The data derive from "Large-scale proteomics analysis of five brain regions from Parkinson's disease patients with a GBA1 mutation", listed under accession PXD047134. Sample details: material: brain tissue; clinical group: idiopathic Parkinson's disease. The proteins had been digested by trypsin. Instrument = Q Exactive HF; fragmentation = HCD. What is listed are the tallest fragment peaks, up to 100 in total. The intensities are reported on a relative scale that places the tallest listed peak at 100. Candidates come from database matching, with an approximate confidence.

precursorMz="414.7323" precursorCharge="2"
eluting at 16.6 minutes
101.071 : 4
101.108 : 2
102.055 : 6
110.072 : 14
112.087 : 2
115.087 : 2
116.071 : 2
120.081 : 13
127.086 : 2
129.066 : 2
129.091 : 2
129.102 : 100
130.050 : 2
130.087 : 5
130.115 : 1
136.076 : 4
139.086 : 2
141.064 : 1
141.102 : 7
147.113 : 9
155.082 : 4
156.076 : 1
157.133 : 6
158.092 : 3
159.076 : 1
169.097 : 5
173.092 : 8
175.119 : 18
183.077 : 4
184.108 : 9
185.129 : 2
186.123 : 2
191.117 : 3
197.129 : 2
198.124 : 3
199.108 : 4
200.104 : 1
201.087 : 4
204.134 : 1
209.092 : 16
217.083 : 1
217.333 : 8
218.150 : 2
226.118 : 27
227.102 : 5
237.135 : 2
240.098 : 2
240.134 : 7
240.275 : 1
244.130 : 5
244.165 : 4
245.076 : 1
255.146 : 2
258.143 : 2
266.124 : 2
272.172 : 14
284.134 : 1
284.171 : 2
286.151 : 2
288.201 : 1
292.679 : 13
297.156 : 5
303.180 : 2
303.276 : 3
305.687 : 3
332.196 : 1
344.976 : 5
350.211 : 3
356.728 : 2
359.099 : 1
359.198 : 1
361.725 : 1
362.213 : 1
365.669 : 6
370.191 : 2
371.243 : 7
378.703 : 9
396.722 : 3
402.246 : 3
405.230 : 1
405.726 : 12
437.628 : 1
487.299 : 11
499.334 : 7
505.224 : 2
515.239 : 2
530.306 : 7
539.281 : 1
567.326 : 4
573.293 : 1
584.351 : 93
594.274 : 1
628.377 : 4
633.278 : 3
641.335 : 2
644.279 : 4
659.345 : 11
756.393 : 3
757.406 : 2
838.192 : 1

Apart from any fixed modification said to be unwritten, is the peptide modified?
None to report.

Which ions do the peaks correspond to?
175.119: y1 +R
272.172: y2 +P
371.243: y3 +V
499.334: y4 +K
628.377: y5 +E
350.211: y6++ +A
201.087: b2 +EA
158.092: y1-NH3
255.146: y2-NH3
305.687: y5-H2O++
183.077: b2-H2O
539.281: b5-H2O
102.055: a1
173.092: a2
405.726: parent-H2O++
101.108: imm(K)
112.087: imm(R-NH3)

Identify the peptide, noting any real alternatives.
* EAEKVPR (0.99)

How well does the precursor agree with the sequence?
Expected m/z 414.7323; deviation -0.1 ppm.